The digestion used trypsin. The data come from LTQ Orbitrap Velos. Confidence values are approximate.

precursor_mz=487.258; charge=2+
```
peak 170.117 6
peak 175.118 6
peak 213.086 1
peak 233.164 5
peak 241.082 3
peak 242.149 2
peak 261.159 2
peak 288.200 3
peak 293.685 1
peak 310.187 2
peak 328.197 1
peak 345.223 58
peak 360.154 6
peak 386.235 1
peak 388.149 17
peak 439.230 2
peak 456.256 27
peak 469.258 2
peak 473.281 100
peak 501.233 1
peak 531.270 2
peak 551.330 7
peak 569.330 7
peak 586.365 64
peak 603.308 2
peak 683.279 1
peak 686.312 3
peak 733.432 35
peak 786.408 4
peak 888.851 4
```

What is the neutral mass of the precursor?
From (m/z − 1.00728) × 2 we get 972.501 Da.

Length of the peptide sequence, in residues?
8 residues long.

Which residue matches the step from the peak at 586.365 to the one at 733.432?
They sit 147.067 apart, and that matches phenylalanine (F) (residue mass 147.068).

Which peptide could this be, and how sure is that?
1. (pyro)-QEFLQGLR | confident

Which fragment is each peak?
mz,ion
175.118,y_1
288.200,y_2
345.223,y_3
473.281,y_4
586.365,y_5
293.685,y_5++
733.432,y_6
241.082,b_2
388.149,b_3
501.233,b_4
686.312,b_6
328.197,y_3-NH3
456.256,y_4-NH3
213.086,a_2
360.154,a_3
233.164,internal-FL-CO
242.149,internal-LQ
261.159,internal-FL

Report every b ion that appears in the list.
b2, b3, b4 and b6.

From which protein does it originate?
glutamate-1-semialdehyde 2,1-aminomutase (LOC112278364, A0A2K1IAM0), residues 277 to 284.

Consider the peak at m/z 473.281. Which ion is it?
That's y_4 at m/z 473.281, in other words the last 4 residues (QGLR), charge 1+.

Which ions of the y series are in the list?
y1, y2, y3, y4, y5 and y6.